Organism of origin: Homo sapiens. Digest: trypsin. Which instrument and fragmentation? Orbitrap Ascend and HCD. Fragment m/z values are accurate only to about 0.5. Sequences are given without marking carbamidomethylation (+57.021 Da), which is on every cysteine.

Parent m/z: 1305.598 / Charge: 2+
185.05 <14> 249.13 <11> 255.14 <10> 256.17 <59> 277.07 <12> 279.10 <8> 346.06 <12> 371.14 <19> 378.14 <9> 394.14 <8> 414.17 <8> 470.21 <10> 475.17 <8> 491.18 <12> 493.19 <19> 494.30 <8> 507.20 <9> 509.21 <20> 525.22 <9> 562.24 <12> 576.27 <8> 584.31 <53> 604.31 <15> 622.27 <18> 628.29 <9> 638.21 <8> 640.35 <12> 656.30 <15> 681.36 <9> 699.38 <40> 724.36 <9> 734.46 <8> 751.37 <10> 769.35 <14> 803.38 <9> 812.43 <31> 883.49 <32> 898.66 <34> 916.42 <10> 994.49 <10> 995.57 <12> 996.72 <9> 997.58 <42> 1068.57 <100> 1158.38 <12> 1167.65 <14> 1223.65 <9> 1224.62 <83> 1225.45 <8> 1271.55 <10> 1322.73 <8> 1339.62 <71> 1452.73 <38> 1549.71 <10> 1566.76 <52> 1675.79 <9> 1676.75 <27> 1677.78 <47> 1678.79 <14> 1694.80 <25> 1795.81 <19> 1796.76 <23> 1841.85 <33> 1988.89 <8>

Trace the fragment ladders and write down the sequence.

Since the precursor at m/z 1305.598 has charge 2+, its neutral mass is 2609.181 Da.

y ladder from the C-terminus, baseline water + proton = 19.018:
y? 185.05: +166.03 = an unresolved gap
y? 256.17: +71.12 = A
y? 371.14: +114.97 = D
y? 470.21: +99.07 = V
y? 584.31: +114.10 = N
y? 699.38: +115.07 = D
y? 812.43: +113.05 = L/I
y? 883.49: +71.06 = A
y? 997.58: +114.09 = N
y? 1068.57: +70.99 = A
y? 1167.65: +99.08 = V
y? 1224.62: +56.97 = G
y? 1339.62: +115.00 = D
y? 1452.73: +113.11 = L/I
y? 1566.76: +114.03 = N
y? 1694.80: +128.04 = K/Q
y? 1841.85: +147.05 = F
y? 1988.89: +147.04 = F
Mass difference, last y ion to MH+: 621.30 = an unresolved gap

In the b series, reading runs from the N-terminus and begins at a proton (1.007):
b2 277.07: +276.06 = a gap that could be E + F, or E + M(+15.99), or L/I + Y
b4 507.20: +230.13 = a gap that could be D + D, or E + T, or M + V
b5 622.27: +115.07 = D
b6 769.35: +147.08 = F
b7 916.42: +147.07 = F
b9 1158.38: +241.96 = a gap that could be E + L/I, or K/Q + N
b10 1271.55: +113.17 = L/I

From these steps alone: [276.06 Da][230.13 Da]DFF(K/Q)NLDGVANALDNVDA[166.03 Da]. Any L could be I.

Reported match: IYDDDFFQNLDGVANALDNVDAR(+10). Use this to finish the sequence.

276.06 = IY (calculated 276.147)
230.13 = DD (calculated 230.054)
166.03 = R(+10) (calculated 166.109)
Its calculated mass is 2609.191 Da, and the precursor gives 2609.181.

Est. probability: 99%
Fragment matches:
* 185.05 = y1
* 256.17 = y2
* 371.14 = y3
* 470.21 = y4
* 584.31 = y5
* 699.38 = y6
* 812.43 = y7
* 883.49 = y8
* 997.58 = y9
* 1068.57 = y10
* 1167.65 = y11
* 1224.62 = y12
* 1339.62 = y13
* 1452.73 = y14
* 1566.76 = y15
* 1694.80 = y16
* 1841.85 = y17
* 1988.89 = y18
* 277.07 = b2
* 507.20 = b4
* 622.27 = b5
* 769.35 = b6
* 916.42 = b7
* 1158.38 = b9
* 1271.55 = b10
* 681.36 = y6-H2O
* 1322.73 = y13-NH3
* 1549.71 = y15-NH3
* 1676.75 = y16-H2O
* 1677.78 = y16-NH3
* 604.31 = b5-H2O
* 751.37 = b6-H2O
* 249.13 = a2
* 1225.45 = y12 isotope
* 1678.79 = y16-NH3 isotope